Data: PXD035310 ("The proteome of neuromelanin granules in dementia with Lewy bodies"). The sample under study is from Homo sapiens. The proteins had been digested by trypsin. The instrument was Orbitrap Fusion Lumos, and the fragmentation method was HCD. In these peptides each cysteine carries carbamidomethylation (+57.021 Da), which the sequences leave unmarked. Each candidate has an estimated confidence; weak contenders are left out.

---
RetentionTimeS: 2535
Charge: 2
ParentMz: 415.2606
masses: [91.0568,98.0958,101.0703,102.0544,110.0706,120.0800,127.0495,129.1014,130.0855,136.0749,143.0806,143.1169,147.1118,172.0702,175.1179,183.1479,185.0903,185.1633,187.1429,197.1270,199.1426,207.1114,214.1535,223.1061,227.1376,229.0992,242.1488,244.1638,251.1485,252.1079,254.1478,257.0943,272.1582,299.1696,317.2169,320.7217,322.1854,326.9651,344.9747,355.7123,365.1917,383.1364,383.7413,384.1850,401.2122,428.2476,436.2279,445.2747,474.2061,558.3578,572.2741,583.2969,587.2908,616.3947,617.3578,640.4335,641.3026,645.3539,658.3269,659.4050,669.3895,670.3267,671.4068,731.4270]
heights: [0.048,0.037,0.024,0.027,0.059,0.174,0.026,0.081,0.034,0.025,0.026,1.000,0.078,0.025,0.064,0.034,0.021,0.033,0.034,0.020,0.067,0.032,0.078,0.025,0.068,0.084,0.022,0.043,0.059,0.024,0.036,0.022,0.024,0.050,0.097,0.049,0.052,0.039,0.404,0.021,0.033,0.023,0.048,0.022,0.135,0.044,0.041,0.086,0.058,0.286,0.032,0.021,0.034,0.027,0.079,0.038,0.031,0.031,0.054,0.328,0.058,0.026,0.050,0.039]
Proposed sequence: GITQILGK [60%]; else GITIQLGK [20%]
Measured neutral mass: 828.507 Da
Explained peaks, taking the likeliest candidate: y1 (147.11), y3 (317.22), y5 (558.36), y6 (659.41), b3 (272.16), y1-18 (129.10), y1-17 (130.09), b3-18 (254.15), a2 (143.12), a3 (244.16), internal QI-28 (214.15), internal QI (242.15), immonium Q (101.07)